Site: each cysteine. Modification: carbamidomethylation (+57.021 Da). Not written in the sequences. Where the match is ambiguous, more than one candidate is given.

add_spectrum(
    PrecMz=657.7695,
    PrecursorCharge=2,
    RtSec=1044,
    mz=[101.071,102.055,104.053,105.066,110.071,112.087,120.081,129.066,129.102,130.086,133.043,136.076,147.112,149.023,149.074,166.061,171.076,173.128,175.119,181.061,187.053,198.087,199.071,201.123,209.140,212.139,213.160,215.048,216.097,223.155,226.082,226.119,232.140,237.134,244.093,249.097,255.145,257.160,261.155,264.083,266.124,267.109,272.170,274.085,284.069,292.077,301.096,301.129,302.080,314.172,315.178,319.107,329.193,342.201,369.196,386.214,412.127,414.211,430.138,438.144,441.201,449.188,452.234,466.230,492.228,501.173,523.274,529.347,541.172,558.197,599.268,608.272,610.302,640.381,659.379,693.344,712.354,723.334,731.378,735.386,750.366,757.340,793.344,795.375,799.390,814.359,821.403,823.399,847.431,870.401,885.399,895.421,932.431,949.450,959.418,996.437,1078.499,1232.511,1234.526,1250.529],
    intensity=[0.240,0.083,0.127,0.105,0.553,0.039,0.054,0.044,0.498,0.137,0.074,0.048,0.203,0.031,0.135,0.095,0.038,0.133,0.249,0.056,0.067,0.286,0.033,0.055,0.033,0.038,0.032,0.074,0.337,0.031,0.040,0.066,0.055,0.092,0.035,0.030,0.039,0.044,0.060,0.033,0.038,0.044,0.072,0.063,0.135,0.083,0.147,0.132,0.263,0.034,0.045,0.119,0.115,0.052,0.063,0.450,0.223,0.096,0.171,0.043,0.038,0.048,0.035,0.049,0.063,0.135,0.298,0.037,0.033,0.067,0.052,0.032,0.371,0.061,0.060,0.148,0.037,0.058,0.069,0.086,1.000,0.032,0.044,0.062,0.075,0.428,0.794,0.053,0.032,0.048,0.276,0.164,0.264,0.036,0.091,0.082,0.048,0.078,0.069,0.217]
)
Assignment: CASQ[Ammonia-loss]AGM[Oxidation]SHGGPR
Chance of being right: 70%
Interpreted peaks: Imm-M at 104.053, Imm-H at 110.071, Imm-R-NH3 at 112.087, a(1) at 133.043, y(1) at 175.119, y(2)-NH3 at 255.145, y(2) at 272.170, b(3)-H2O at 301.096, b(3) at 319.107, y(3) at 329.193, y(4) at 386.214, b(4)-H2O at 412.127, b(4) at 430.138, b(5) at 501.173, y(5) at 523.274, b(6)-NH3 at 541.172, b(6) at 558.197, y(6) at 610.302, y(7)-CH4SO at 693.344, y(8)-CH4SO at 750.366, y(7) at 757.340, y(8) at 814.359, y(9)-CH4SO at 821.403, y(9) at 885.399, y(10)-CH4SO at 932.431, y(10) at 996.437

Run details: organism=Schistosoma mansoni. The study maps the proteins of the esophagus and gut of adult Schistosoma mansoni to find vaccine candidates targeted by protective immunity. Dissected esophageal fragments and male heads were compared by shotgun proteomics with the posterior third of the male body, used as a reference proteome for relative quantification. Sample conditions: material: male posterior third (back end); time: adult, 45 days after mouse infection; sex: male. Enzyme used for proteolysis: trypsin.